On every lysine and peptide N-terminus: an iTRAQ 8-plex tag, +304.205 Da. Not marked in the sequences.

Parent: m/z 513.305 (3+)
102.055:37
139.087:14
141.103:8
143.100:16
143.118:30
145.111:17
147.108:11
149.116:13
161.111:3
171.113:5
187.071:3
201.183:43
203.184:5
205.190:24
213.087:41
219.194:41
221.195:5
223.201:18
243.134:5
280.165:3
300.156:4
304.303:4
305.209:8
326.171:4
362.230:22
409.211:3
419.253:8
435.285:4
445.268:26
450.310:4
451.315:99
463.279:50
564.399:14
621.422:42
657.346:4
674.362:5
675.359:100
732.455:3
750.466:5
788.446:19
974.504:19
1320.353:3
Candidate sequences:
  GTPDLEGLK (near certain)
Modifications: only the fixed ones | Monoisotopic mass: 1536.8973 Da | Share of listed intensity explained: 69% | Backbone bonds with an ion: 7 of 8 | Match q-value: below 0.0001 | From protein: Apolipoprotein A-I-1-like (A0A3Q1F658) | Location: 209-217 | Species: Acanthochromis polyacanthus | Measured neutral mass: 1536.893 Da | Order not fixed by the main ion series: P3-D4
Explained peaks:
102.055:37 <immonium E>
139.087:14 <unassigned>
141.103:8 <unassigned>
143.100:16 <unassigned>
143.118:30 <GL-CO internal>
145.111:17 <unassigned>
147.108:11 <unassigned>
149.116:13 <unassigned>
161.111:3 <unassigned>
171.113:5 <GL internal>
187.071:3 <EG internal>
201.183:43 <unassigned>
203.184:5 <unassigned>
205.190:24 <unassigned>
213.087:41 <PD internal>
219.194:41 <unassigned>
221.195:5 <unassigned>
223.201:18 <unassigned>
243.134:5 <LE internal>
280.165:3 <unassigned>
300.156:4 <LEG internal>
304.303:4 <unassigned>
305.209:8 <whole tag>
326.171:4 <PDL internal>
362.230:22 <b1>
409.211:3 <unassigned>
419.253:8 <unassigned>
435.285:4 <a2>
445.268:26 <b2-H2O>
450.310:4 <unassigned>
451.315:99 <y1>
463.279:50 <b2>
564.399:14 <y2>
621.422:42 <y3>
657.346:4 <b4-H2O>
674.362:5 <unassigned>
675.359:100 <b4>
732.455:3 <y4-H2O>
750.466:5 <y4>
788.446:19 <b5>
974.504:19 <b7>
1320.353:3 <unassigned>

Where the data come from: The sample derives from Acanthochromis polyacanthus. Sample details: material: whole brain; time: juvenile, 5 weeks old; extract: protein, tryptic peptides, SCX fractionated; mixed channels: control and elevated CO2 (short-term, long-term, inter-generational) for sensitive and tolerant parental phenotypes. Digested with trypsin. Mass spectrometer used: Q Exactive HF.